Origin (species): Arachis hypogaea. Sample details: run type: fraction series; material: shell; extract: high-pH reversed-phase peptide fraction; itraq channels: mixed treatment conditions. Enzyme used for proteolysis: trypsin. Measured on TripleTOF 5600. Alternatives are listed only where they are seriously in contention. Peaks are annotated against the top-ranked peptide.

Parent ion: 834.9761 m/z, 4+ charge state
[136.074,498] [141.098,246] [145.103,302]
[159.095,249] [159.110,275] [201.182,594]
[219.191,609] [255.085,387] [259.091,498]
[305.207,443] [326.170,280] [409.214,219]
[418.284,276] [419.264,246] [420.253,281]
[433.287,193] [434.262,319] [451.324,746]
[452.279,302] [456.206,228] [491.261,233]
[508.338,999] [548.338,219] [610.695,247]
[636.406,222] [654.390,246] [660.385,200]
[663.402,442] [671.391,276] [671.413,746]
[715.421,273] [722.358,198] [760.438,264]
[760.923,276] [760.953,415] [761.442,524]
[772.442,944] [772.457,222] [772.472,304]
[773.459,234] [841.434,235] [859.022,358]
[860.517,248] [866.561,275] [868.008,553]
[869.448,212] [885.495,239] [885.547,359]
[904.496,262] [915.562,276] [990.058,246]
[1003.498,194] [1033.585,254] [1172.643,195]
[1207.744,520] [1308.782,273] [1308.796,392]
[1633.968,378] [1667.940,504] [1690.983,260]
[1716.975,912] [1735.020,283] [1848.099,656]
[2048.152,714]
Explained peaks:
508.338 y2
1716.975 b10-H2O
451.324 y1
671.413 y3
2048.152 b13-H2O
1848.099 b11
868.008 b10++
1207.744 b5
136.074 immonium Y
1633.968 b9
885.547 y5
434.262 b1
1735.020 b10
760.923 b8++
915.562 b11-H2O++
866.561 b2
1308.782 b6
1033.585 b13++
654.390 y3-NH3
990.058 b12++
772.457 y4
1172.643 y8
Candidates: {"[+304.2054]-EK[+304.2054]PMITPDITIMSVGTEITYGK[+304.2054]": "almost certain"}
Formula: C128[13C]21H250N33[15N]3O44S2
Mass error: +7.9 ppm
Explained intensity: 42%
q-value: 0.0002
Organism: Arachis hypogaea
Neutral mass: 3335.875 Da